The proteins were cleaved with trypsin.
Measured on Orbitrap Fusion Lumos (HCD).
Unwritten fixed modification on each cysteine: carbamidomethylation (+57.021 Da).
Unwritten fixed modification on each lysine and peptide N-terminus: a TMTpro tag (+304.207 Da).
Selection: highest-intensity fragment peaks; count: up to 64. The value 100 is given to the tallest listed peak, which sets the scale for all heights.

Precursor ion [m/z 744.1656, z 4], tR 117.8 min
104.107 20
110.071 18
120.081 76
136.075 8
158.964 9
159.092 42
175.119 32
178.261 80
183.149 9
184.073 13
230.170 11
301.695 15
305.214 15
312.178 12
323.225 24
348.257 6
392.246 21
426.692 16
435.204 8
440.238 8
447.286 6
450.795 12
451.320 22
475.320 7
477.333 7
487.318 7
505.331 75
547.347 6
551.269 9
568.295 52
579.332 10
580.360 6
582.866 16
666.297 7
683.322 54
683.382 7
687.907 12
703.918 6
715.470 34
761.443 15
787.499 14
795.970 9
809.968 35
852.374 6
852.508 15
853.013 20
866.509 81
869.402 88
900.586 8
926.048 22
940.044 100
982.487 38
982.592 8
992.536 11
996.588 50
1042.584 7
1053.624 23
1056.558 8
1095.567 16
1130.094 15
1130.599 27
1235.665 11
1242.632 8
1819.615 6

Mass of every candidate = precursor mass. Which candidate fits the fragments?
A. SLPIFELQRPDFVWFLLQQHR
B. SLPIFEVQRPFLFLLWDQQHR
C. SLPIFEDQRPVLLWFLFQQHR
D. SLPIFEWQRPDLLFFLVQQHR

Result: B, SLPIFEVQRPFLFLLWDQQHR. Matched b and y ions stand at 9 for A, 20 for B, 9 for C and 9 for D.

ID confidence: 0.99
Annotation: Imm-H (110.071), Imm-F (120.081), Imm-W (159.092), y1 (175.119), tag ion (305.214), y2 (312.178), b1 (392.246), y6-NH3^2 (426.692), y6^2 (435.204), y3 (440.238), a2 (477.333), b2-H2O (487.318), b2 (505.331), y4-NH3 (551.269), y4 (568.295), y5-NH3 (666.297), y5 (683.322), b9^2 (687.907), b4 (715.470), b11^2 (809.968), y6-NH3 (852.374), b12^2 (866.509), y6 (869.402), b13^2 (940.044), y7 (982.487), b14^2 (996.588), y16^2 (1056.558), y8 (1095.567), y17^2 (1130.094), y17^2 isotope (1130.599), y9 (1242.632)